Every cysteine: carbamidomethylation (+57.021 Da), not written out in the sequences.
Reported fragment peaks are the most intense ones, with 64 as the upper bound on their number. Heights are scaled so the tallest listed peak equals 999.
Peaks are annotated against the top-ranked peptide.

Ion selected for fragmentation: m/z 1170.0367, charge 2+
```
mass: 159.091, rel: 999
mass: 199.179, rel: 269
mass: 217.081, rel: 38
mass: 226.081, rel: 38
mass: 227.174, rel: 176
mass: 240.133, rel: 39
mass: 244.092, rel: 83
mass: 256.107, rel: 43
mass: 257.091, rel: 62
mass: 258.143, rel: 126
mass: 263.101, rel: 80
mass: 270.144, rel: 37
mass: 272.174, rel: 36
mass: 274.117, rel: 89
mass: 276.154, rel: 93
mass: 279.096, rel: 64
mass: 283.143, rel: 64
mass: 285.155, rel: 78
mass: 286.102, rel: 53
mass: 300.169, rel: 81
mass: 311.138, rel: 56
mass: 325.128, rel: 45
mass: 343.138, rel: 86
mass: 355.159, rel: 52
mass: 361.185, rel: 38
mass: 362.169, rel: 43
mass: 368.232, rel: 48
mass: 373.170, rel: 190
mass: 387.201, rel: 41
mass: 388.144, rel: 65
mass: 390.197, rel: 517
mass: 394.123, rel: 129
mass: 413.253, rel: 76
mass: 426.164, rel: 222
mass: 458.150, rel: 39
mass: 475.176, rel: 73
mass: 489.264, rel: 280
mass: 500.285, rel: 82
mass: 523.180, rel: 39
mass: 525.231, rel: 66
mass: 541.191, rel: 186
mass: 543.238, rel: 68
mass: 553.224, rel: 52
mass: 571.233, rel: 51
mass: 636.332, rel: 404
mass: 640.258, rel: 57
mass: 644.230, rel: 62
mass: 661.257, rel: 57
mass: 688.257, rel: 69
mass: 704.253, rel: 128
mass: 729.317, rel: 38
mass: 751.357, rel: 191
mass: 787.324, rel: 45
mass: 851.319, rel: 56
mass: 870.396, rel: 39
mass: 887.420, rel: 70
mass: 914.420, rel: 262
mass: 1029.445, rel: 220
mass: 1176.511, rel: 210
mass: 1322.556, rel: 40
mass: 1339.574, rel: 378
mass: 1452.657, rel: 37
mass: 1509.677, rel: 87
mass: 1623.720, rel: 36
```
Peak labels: 276.154 [y2 +EK], 390.197 [y3 +N], 489.264 [y4 +V], 636.332 [y5 +F], 751.357 [y6 +D], 914.420 [y7 +Y], 1029.445 [y8 +D], 1176.511 [y9 +F], 1339.574 [y10 +Y], 1452.657 [y11 +I], 1509.677 [y12 +G], 1623.720 [y13 +N], 227.174 [b2 +LL], 413.253 [b3 +W], 500.285 [b4 +S], 887.420 [b8], 258.143 [y2-18], 373.170 [y3-17], 1322.556 [y10-17], 870.396 [b8-17], 199.179 [a2], 217.081 [SE internal], 226.081 [EN-18 internal], 244.092 [EN internal], 256.107 [WS-18 internal], 263.101 [FD internal], 272.174 [LW-28 internal], 274.117 [WS internal], 279.096 [DY internal], 283.143 [YF-28 internal], 285.155 [NGI internal], 300.169 [LW internal], 311.138 [YF internal], 361.185 [FVN internal], 362.169 [DFV internal], 387.201 [LWS internal], 388.144 [SENG internal], 394.123 [DYD internal], 426.164 [YFD internal], 525.231 [YDFV internal], 541.191 [FDYD internal], 159.091 [immonium W]
Possible sequences: {"LLWSSENGIYFDYDFVNEK": "confident"}
Chemical formula: C110H151N23O34
Calculated mass: 2338.0794 Da
Precursor mass error: -8.8 ppm
Matched intensity: 83%
Cleavages seen: 15 of 18
Protein match: Candidate alpha,alpha-trehalase Glycoside hydrolase family 37 (Fjoh_1262, A5FKH1)
Position in protein: 431-449
Organism: Flavobacterium johnsoniae

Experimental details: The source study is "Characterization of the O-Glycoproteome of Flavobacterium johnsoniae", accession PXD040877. Taxon: Flavobacterium johnsoniae UW101. The study characterises the O-glycoproteome of the gliding Bacteroidota bacterium Flavobacterium johnsoniae, identifying glycosylation sites and the major glycan structure. Cells were fractionated into membrane (cell envelope), soluble and culture fluid fractions. Each fraction was separated by SDS-PAGE into 12 bands and analysed. The sample: strain: UW101; material: soluble fraction; extract: SDS-PAGE gel bands, trypsin digest. enzyme=trypsin. Acquisition instrument: Orbitrap Fusion Lumos.